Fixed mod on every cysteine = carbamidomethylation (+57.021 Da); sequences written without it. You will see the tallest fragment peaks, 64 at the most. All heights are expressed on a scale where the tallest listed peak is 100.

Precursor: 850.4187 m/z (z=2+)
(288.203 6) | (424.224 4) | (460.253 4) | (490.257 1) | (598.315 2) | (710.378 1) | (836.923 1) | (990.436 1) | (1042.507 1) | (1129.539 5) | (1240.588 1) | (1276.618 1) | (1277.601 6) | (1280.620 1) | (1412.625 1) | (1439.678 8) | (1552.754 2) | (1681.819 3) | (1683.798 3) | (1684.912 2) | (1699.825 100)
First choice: FLYFSNW[Dioxidation]LHGDIR
ID confidence: probable
Mods: dioxidation on W7
Molecular formula: C81H110N20O21
Explained intensity: 87%
Cleavages seen: 8 of 12
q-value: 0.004
Residues whose order the peaks leave open: N6-W7, L8-H9, G10-D11, I12-R13
What each peak is: {"288.203": "y2", "460.253": "y4", "1042.507": "y8", "1129.539": "y9", "1276.618": "y10", "1439.678": "y11", "1552.754": "y12", "424.224": "b3", "990.436": "b7", "1240.588": "b9", "1412.625": "b11", "1699.825": "precursor"}

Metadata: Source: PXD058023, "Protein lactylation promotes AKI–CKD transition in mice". The sample is from Mus musculus. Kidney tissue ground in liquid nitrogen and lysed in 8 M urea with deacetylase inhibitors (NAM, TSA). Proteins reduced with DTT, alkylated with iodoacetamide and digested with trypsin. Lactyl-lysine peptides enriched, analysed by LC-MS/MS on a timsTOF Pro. The sample: material: kidney. Protease for the digest: trypsin. Spectrometer: timsTOF Pro. Multiply charged fragments may be listed at their singly charged m/z, since the data were charge-deconvoluted.